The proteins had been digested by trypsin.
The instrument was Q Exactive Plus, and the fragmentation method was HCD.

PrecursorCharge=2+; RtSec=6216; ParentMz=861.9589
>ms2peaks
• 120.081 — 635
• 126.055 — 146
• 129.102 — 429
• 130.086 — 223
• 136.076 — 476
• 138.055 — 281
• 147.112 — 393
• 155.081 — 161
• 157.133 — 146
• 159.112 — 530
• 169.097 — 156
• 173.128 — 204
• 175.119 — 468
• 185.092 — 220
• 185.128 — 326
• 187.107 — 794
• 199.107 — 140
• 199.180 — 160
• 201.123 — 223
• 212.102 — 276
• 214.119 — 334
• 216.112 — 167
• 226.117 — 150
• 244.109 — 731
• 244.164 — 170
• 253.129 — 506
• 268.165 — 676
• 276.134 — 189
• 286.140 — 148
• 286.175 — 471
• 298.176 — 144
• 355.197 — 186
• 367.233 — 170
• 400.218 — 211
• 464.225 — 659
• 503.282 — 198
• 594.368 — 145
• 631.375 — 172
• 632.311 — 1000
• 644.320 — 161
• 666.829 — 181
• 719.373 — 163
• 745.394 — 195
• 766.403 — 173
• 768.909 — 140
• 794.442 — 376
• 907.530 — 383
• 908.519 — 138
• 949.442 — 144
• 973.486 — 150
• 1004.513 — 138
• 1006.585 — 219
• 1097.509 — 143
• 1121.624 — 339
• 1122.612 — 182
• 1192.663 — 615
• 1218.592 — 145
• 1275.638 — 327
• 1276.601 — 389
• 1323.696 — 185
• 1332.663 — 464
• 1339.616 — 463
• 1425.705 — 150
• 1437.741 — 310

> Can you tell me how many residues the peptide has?
Residues: 15.

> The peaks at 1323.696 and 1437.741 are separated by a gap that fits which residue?
The two peaks differ by 114.045; this matches asparagine (N), residue mass 114.043.

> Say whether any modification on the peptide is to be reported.
Negative.

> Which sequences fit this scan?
{"SVVNMADVIYKDQLK": 0.99}

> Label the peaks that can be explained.
ion	m/z
y(1)-18	129.10
y(1)-17	130.09
Imm-Y	136.08
y(1)	147.11
a(2)	159.11
b(2)-18	169.10
b(2)	187.11
b(3)-18	268.17
ADV internal	286.14
b(3)	286.18
b(4)	400.22
y(4)	503.28
y(5)	631.38
y(12)^2	719.37
y(13)^2	768.91
y(6)	794.44
y(7)	907.53
y(8)	1006.59
y(9)	1121.62
y(10)	1192.66
y(11)	1323.70
y(12)	1437.74

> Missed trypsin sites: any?
It contains 1, located after K11.

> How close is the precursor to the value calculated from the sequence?
Compared with the calculated m/z (861.9584), the error amounts to +0.6 ppm.